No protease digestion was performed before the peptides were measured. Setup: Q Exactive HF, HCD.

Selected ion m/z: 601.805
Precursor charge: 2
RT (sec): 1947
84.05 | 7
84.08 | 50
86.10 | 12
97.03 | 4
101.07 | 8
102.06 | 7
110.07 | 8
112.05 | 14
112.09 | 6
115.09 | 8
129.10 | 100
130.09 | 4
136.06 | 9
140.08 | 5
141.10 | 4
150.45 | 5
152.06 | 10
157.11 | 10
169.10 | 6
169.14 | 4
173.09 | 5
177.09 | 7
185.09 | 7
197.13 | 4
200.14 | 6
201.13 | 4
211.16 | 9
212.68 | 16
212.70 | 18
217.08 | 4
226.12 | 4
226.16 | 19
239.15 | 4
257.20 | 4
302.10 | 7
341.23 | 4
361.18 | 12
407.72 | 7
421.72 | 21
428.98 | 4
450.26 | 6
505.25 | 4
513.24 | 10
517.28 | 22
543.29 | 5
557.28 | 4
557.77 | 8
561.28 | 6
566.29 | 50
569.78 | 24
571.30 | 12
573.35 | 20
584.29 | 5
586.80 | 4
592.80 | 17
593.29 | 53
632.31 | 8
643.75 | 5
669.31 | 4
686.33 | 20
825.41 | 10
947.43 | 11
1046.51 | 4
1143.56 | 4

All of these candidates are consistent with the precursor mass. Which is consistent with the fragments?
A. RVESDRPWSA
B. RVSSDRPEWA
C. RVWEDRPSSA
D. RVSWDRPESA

Answer C: RVWEDRPSSA.

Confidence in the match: 99%
Peak annotations:
84.05  Imm-E-H2O
102.06  Imm-E
112.09  Imm-R-NH3
177.09  y2+
239.15  b2-NH3+
361.18  y4+
421.72  b6++
505.25  b8-NH3++
517.28  y5+
557.28  b9++
571.30  b4+
592.80  parent-H2O++
593.29  parent-NH3++
632.31  y6+
669.31  b5-NH3+
686.33  b5+
825.41  b6-NH3+
947.43  y8+
1046.51  y9+